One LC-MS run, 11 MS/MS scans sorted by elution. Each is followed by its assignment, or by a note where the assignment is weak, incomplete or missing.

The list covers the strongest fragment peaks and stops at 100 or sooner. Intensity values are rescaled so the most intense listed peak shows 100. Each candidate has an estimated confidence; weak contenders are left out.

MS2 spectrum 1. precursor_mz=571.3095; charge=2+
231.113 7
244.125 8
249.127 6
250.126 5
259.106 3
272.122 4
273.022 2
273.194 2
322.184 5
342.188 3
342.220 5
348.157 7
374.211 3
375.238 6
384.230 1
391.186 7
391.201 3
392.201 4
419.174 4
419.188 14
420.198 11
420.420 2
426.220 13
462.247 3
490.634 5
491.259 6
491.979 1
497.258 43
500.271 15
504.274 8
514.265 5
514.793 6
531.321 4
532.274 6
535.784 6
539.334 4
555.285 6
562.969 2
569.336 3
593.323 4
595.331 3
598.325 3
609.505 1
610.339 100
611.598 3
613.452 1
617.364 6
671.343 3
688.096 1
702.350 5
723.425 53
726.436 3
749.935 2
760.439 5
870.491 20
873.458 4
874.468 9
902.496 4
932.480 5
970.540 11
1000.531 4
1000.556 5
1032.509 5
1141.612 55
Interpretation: AAEFIIAHNR
P(correct): 99%
Explained intensity: 64%
Annotated peaks: 426.220 -> y3; 497.258 -> y4; 610.339 -> y5; 723.425 -> y6; 870.491 -> y7; 500.271 -> y8^2; 535.784 -> y9^2; 272.122 -> b3; 419.188 -> b4; 532.274 -> b5; 491.259 -> y8-H2O^2; 514.265 -> b5-H2O; 244.125 -> a3; 1141.612 -> precursor; 322.184 -> IAH internal; 348.157 -> AEF internal

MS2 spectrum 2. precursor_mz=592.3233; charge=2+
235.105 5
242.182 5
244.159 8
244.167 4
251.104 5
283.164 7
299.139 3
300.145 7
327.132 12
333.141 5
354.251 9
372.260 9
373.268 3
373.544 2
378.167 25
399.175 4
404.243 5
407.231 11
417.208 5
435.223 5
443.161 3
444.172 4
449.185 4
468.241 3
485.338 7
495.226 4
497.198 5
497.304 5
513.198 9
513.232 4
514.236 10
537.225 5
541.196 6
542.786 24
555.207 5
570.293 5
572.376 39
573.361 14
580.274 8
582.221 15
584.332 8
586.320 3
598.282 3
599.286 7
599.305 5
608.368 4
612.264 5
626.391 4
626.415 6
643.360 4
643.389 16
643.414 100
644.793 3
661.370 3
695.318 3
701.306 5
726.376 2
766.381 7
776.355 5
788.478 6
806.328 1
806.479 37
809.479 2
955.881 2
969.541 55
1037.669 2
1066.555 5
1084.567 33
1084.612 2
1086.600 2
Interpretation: VDYYASIKPK
P(correct): 99%
Explained intensity: 59%
Annotated peaks: 244.167 -> y2; 372.260 -> y3; 485.338 -> y4; 572.376 -> y5; 643.414 -> y6; 806.479 -> y7; 969.541 -> y8; 1084.567 -> y9; 542.786 -> y9^2; 378.167 -> b3; 612.264 -> b5; 354.251 -> y3-H2O; 626.391 -> y6-NH3; 788.478 -> y7-H2O; 1066.555 -> y9-H2O; 299.139 -> YY-CO internal; 327.132 -> YY internal; 435.223 -> YASI internal; 513.198 -> DYYA internal

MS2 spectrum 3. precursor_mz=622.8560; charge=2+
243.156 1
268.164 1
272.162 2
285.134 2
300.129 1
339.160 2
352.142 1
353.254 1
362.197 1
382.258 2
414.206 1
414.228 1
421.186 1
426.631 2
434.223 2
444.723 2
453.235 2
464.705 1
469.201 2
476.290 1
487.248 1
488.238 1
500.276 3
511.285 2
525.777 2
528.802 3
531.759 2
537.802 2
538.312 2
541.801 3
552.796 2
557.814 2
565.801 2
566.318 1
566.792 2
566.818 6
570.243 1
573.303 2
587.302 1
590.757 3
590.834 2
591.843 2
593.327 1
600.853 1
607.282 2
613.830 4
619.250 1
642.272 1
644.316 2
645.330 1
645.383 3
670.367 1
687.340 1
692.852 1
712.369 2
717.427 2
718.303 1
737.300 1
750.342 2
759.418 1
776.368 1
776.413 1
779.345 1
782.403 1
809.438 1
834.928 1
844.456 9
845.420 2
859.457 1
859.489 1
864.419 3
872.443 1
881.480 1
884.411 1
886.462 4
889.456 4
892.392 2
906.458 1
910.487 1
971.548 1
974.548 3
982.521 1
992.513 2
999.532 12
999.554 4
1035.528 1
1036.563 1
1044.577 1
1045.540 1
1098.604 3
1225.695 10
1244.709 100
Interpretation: LGTKEDIEIVK
P(correct): 90%
Explained intensity: 48%
Annotated peaks: 537.802 -> y9^2; 566.318 -> y10^2; 272.162 -> b3; 644.316 -> b6; 886.462 -> b8; 999.532 -> b9; 500.276 -> b9^2; 1098.604 -> b10; 414.228 -> y7-H2O^2; 528.802 -> y9-H2O^2; 511.285 -> b5-H2O; 982.521 -> b9-NH3; 971.548 -> a9; 1244.709 -> precursor

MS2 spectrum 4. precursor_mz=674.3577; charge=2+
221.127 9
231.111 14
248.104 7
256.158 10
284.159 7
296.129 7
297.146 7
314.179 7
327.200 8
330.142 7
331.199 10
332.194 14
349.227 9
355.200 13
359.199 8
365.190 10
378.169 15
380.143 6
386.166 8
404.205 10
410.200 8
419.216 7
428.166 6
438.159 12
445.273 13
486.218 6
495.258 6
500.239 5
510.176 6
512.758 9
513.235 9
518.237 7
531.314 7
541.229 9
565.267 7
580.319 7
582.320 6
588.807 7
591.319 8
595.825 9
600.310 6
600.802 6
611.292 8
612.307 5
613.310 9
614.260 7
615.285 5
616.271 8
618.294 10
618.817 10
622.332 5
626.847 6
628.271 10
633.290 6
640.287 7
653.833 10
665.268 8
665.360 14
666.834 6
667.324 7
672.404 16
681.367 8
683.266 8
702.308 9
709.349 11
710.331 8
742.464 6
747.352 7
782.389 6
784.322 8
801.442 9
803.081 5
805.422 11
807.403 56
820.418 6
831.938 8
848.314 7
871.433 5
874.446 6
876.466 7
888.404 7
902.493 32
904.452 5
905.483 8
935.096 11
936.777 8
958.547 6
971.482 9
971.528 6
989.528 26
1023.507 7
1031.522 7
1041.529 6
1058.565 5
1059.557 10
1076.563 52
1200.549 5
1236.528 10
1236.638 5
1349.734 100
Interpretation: GTISSTEQVLQGK
P(correct): 99%
Explained intensity: 21%
Annotated peaks: 332.194 -> y3; 445.273 -> y4; 672.404 -> y6; 801.442 -> y7; 902.493 -> y8; 989.528 -> y9; 495.258 -> y9^2; 1076.563 -> y10; 359.199 -> b4; 971.528 -> y9-H2O; 1058.565 -> y10-H2O; 331.199 -> a4; 665.360 -> precursor-H2O^2

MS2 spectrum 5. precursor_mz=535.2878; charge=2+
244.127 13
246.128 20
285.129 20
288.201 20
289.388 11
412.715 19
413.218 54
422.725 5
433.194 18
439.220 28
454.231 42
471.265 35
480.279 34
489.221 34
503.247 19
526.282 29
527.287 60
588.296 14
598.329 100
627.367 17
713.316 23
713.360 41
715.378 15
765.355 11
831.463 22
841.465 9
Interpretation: EVKDYFLR
P(correct): 99%
Explained intensity: 44%
Annotated peaks: 288.201 -> y2; 598.329 -> y4; 713.360 -> y5; 841.465 -> y6; 412.715 -> y6-NH3^2; 454.231 -> b4-H2O; 765.355 -> b6-NH3; 439.220 -> b7-H2O^2; 526.282 -> precursor-H2O^2; 244.127 -> KD internal

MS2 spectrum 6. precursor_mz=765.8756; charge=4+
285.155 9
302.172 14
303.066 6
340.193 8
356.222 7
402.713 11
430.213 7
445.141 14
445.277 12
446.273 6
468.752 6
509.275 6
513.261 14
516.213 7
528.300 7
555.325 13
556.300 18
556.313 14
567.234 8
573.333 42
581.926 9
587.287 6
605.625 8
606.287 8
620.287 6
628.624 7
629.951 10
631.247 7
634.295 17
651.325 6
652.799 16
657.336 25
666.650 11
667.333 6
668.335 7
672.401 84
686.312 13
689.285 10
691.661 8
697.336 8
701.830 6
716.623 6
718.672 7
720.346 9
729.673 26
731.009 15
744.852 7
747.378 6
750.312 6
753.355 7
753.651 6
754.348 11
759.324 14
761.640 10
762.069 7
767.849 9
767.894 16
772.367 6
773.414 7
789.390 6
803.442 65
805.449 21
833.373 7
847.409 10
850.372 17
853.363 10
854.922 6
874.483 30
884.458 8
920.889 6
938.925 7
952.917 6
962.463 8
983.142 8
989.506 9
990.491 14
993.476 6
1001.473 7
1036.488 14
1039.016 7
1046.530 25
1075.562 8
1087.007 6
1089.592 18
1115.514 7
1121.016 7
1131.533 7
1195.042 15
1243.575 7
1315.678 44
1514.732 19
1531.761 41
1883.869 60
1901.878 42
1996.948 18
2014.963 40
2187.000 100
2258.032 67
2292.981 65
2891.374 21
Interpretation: VANVVGHTMQYHPHGDASIGDAMVQIGQK
P(correct): 90%
Explained intensity: 45%
Annotated peaks: 445.277 -> y4; 573.333 -> y5; 672.401 -> y6; 803.442 -> y7; 874.483 -> y8; 989.506 -> y9; 1046.530 -> y10; 285.155 -> b3; 605.625 -> b17^3; 1901.878 -> b18; 2014.963 -> b19; 1036.488 -> b20^2; 2187.000 -> b21; 729.673 -> b21^3; 2258.032 -> b22; 753.355 -> b22^3; 1195.042 -> b23^2; 556.313 -> y5-NH3; 1883.869 -> b18-H2O; 1996.948 -> b19-H2O; 1121.016 -> b22-NH3^2; 430.213 -> AMVQ internal

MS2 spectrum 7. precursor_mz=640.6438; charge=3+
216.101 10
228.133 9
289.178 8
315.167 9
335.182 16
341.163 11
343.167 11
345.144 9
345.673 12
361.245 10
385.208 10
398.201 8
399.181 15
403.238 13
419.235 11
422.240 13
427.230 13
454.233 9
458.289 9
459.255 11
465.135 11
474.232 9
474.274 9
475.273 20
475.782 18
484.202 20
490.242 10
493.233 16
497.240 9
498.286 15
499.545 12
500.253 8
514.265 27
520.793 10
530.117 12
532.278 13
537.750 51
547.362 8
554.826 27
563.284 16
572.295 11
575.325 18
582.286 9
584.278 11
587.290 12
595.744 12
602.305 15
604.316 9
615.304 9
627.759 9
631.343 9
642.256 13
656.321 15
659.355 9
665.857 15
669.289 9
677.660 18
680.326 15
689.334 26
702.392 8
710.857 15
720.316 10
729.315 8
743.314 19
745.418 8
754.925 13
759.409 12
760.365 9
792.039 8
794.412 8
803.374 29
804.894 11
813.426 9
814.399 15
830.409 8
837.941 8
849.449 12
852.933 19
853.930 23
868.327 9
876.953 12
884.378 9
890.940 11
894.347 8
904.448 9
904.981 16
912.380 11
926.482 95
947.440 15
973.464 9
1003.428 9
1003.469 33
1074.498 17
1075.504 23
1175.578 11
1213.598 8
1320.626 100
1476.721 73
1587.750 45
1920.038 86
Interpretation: TNVEGVFVAGDAADHVYR
P(correct): 99%
Explained intensity: 32%
Annotated peaks: 689.334 -> y5; 760.365 -> y6; 1003.469 -> y9; 1074.498 -> y10; 537.750 -> y10^2; 587.290 -> y11^2; 1320.626 -> y12; 1476.721 -> y14; 803.374 -> y15^2; 852.933 -> y16^2; 216.101 -> b2; 315.167 -> b3; 814.399 -> y7-NH3; 493.233 -> y9-H2O^2; 1587.750 -> y15-H2O; 484.202 -> b5-NH3; 582.286 -> b6-H2O; 1213.598 -> b13-H2O; 228.133 -> VAG internal; 385.208 -> VEGV internal

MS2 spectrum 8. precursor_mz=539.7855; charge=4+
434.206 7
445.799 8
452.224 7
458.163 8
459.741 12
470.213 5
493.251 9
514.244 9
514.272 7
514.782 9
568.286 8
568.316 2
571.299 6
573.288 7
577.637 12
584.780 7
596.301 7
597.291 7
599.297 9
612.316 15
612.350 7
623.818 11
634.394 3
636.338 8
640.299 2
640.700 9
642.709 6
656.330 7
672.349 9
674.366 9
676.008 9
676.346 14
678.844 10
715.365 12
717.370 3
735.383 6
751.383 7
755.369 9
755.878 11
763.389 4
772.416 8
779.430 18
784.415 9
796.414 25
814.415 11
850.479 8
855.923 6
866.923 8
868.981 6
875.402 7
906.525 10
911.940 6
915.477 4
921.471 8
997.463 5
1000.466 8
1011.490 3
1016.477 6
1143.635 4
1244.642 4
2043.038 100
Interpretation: ISNLHFTVSEIHQNLFEK
P(correct): 90%
Explained intensity: 34%
Annotated peaks: 915.477 -> y7; 514.782 -> y8^2; 1244.642 -> y10; 672.349 -> y11^2; 796.414 -> y13^2; 921.471 -> y15^2; 2043.038 -> y17; 855.923 -> y14-H2O^2; 612.316 -> b11-H2O^2; 452.224 -> SNLH internal; 493.251 -> IHQN internal

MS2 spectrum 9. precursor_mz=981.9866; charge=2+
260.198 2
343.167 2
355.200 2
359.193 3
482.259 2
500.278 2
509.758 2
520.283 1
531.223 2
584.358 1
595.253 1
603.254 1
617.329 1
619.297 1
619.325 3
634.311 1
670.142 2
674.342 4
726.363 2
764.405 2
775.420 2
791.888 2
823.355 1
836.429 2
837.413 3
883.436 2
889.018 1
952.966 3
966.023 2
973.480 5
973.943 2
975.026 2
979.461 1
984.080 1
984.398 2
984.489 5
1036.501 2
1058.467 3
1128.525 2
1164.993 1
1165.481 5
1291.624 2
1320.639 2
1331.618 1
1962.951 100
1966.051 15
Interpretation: RPC(+57.02)FIYYQAFPEMIK
P(correct): 90%
Explained intensity: 11%
Annotated peaks: 260.198 -> y2; 520.283 -> y4; 617.329 -> y5; 764.405 -> y6; 482.259 -> y8^2; 674.342 -> b5; 837.413 -> b6; 1128.525 -> b8; 973.480 -> precursor-NH3^2

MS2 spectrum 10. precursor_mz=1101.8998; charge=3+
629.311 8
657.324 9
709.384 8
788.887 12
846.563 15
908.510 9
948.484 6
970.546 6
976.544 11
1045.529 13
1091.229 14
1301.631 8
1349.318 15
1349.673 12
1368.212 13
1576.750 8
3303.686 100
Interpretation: LEDWIYKPGIPSNITPVSSADFDAIDAIQK
P(correct): 60%
Annotated peaks: 788.887 -> y15^2; 657.324 -> b5; 948.484 -> b7; 1045.529 -> b8; 3303.686 -> precursor

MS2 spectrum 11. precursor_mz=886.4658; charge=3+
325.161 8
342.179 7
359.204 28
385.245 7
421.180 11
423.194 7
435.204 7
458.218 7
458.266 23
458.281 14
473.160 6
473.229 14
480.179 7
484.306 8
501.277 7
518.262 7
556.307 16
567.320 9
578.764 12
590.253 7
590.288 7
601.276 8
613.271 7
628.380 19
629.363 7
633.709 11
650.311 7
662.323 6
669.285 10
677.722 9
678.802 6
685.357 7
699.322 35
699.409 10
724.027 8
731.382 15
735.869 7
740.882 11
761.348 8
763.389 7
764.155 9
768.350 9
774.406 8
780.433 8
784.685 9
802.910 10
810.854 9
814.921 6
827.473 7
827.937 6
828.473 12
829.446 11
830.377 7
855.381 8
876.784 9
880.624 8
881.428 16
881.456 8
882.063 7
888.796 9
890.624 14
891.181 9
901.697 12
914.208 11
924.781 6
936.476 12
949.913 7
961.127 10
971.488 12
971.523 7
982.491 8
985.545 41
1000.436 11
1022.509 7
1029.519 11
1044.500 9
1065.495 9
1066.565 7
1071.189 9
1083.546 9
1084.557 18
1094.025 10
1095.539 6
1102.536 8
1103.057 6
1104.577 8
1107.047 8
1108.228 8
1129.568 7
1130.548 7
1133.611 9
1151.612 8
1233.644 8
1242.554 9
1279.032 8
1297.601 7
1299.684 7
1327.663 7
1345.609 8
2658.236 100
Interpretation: ALDDANVSIAIINNTFASQAGLVPSR
P(correct): 90%
Explained intensity: 22%
Annotated peaks: 359.204 -> y3; 458.266 -> y4; 628.380 -> y6; 699.409 -> y7; 827.473 -> y8; 985.545 -> y10; 1233.644 -> y12; 731.382 -> y14^2; 699.322 -> b7; 342.179 -> y3-NH3; 971.523 -> y19-NH3^2; 768.350 -> b8-H2O; 881.428 -> b9-H2O; 385.245 -> SIAI internal

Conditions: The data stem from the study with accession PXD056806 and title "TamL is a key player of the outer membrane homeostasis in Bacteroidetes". The sample derives from Flavobacterium johnsoniae. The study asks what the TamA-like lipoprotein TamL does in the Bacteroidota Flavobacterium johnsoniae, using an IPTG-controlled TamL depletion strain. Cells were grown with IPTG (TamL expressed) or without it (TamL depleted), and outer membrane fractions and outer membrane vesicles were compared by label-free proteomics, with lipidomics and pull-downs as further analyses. Sample details: medium: CYE medium. The peptides result from digestion with trypsin. Spectra were acquired on timsTOF Pro.